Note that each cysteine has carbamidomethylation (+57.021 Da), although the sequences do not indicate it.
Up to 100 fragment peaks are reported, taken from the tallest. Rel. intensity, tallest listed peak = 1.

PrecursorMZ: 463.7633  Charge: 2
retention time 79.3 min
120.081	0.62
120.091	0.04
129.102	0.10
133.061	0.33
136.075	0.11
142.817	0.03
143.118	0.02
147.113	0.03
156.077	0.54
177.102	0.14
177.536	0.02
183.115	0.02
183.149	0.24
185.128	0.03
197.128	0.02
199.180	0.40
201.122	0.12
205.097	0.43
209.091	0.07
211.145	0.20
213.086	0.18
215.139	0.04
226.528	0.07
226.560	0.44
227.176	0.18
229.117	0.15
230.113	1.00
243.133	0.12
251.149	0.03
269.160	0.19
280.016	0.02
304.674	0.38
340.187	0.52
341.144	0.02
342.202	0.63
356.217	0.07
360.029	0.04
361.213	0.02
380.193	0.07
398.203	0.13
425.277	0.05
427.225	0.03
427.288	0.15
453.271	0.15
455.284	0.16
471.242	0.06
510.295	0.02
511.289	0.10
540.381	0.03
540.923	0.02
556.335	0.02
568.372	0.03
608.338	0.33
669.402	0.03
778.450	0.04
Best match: LIDIIEPN
Estimated probability: 0.99
PTMs: none | Formula: C42H71N9O14 | Backbone bonds with an ion: 6 of 7 | Protein's organism: Fervidobacterium pennivorans | Precursor neutral mass: 925.512 Da | Order taken from the database: none
Annotated peaks: 133.061 -> y_1, 230.113 -> y_2, 227.176 -> b_2, 342.202 -> b_3, 455.284 -> b_4, 568.372 -> b_5, 213.086 -> y_2-NH3, 341.144 -> y_3-H2O, 199.180 -> a_2, 427.288 -> a_4, 340.187 -> IEP internal, 356.217 -> IIE internal, 453.271 -> IIEP internal, 471.242 -> DIIE internal

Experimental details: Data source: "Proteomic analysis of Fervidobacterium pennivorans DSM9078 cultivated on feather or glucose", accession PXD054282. The sample was obtained from Fervidobacterium pennivorans DSM 9078. Conditions of this sample: strain: DSM 9078; genome: CP003260. The enzyme used for digestion was trypsin. The measurements were made on Orbitrap Exploris 480.